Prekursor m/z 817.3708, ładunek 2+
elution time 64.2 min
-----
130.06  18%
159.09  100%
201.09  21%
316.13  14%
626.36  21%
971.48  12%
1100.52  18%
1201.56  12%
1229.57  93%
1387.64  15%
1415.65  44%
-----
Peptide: RTPASITEDEEWEA
Confidence: 90%
Lower-ranked matches: n/a
Chemical formula: C69H104N18O28
Monoisotopic mass: 1632.7267 Da
Order not fixed by the main ion series: R1-I6, T7-D9, E13-A14
Labelled peaks:
-----
130.06  18% n/a
159.09  100% immonium W
201.09  21% y2-H2O
316.13  14% internal-EW
626.36  21% b6
971.48  12% b9
1100.52  18% b10
1201.56  12% a11
1229.57  93% b11
1387.64  15% a12
1415.65  44% b12
-----

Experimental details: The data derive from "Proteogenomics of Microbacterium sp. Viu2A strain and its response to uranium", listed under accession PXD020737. Taxonomy: Microbacterium sp. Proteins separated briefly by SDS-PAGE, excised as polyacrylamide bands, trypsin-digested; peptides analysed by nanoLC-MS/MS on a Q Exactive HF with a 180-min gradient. Experimental condition: strain: Viu2A. The protein sample was treated with trypsin for digestion. Analysis was carried out on Q Exactive HF.